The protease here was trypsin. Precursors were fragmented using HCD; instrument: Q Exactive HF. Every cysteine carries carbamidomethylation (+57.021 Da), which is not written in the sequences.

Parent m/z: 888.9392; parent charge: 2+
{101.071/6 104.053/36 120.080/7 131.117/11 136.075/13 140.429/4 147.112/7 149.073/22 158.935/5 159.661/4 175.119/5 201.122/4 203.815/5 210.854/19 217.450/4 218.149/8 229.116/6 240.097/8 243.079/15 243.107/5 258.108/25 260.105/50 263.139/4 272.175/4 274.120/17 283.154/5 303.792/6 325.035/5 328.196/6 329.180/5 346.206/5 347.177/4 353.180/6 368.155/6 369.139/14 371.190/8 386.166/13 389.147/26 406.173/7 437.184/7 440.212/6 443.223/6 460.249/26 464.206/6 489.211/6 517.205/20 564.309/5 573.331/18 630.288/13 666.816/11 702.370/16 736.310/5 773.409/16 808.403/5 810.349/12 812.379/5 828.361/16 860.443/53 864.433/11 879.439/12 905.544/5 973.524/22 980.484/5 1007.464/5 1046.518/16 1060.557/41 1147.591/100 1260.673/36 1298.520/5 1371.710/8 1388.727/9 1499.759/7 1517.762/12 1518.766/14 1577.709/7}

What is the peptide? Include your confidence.
MQEQLSSLSAELNQAK [0.99]

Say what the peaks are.
101.071 = Q immonium; 104.053 = M immonium; 147.112 = y1; 201.122 = y2-NH3; 218.149 = y2; 240.097 = internal QE-H2O; 243.079 = b2-NH3; 243.107 = internal NQ; 258.108 = internal QE; 260.105 = b2; 328.196 = y3-H2O; 329.180 = y3-NH3; 346.206 = y3; 353.180 = internal EQL-H2O; 368.155 = internal QEQ-H2O; 371.190 = internal EQL; 386.166 = internal QEQ; 389.147 = b3; 443.223 = y4-NH3; 460.249 = y4; 489.211 = a4; 517.205 = b4; 573.331 = y5; 630.288 = b5; 702.370 = y6; 773.409 = y7; 860.443 = y8; 973.524 = y9; 1060.557 = y10; 1147.591 = y11; 1260.673 = y12; 1371.710 = y13-NH3; 1388.727 = y13; 1499.759 = y14-H2O; 1517.762 = y14; 1518.766 = y14 13C

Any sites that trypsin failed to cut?
No missed sites.